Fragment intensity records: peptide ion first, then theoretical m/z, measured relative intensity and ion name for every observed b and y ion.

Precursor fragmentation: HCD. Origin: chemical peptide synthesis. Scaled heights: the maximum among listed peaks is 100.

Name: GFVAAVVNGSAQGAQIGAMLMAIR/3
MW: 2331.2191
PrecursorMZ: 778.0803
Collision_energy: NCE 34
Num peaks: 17
175.12 42 y1
205.10 15 b2
288.20 24 y2
304.17 26 b3
359.24 7 y3
375.20 16 b4
446.24 22 b5
545.31 20 b6
603.36 14 y5
644.38 10 b7
734.41 18 y6
805.44 11 y7
862.46 100 y8
975.55 35 y9
1103.61 18 y10
1231.66 23 y12
1359.72 7 y13

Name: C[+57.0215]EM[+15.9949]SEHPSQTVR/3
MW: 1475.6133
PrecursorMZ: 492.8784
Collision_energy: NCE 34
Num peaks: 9
175.12 13 y1
344.19 27 y6^2
375.24 8 y3
412.72 25 y7^2
503.29 11 y4
590.33 28 y5
594.28 12 y10^2
658.80 6 y11^2
687.38 100 y6

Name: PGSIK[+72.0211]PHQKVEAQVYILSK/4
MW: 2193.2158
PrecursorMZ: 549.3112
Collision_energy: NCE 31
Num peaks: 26
147.11 100 y1
155.08 24 b2
234.14 32 y2
242.11 13 b3
312.19 9 y5^2
347.23 52 y3
355.20 13 b4
361.73 3 y6^2
382.22 6 b10^3
460.31 20 y4
469.27 3 y12^3
523.29 64 b9^2
555.31 12 b5
572.83 28 b10^2
575.33 6 y10^2
623.38 75 y5
637.35 58 b11^2
672.87 45 b12^2
722.44 28 y6
736.90 32 b13^2
850.50 18 y7
867.96 7 b15^2
917.48 5 b8
1024.56 4 b18^2
1045.58 5 b9
1144.65 2 b10

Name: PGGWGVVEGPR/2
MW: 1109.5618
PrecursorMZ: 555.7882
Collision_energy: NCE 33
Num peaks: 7
155.08 5 b2
175.12 9 y1
272.17 10 y2
329.19 2 y3
557.30 100 y5
653.34 43 b7
899.47 10 y8

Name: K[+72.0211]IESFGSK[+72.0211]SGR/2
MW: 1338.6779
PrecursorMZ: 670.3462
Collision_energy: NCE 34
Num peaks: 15
175.12 16 y1
232.14 2 y2
314.21 16 b2
319.17 4 y3
405.71 1 y7^2
443.25 8 b3
511.26 1 b8^2
519.29 3 y4
530.28 1 b4
606.32 5 y5
663.34 26 y6
810.41 17 y7
897.44 38 y8
1026.49 100 y9
1139.57 16 y10

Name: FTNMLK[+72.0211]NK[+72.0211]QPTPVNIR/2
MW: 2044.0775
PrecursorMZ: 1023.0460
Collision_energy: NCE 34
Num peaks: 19
175.12 15 y1
249.12 5 b2
288.20 8 y2
363.17 27 b3
402.25 13 y3
494.21 8 b4
598.37 45 y5
607.29 7 b5
699.41 5 y6
796.47 100 y7
807.41 5 b6
924.53 39 y8
1121.57 3 b8
1124.64 26 y9
1238.69 55 y10
1249.62 4 b9
1438.80 35 y11
1551.89 14 y12
1682.93 4 y13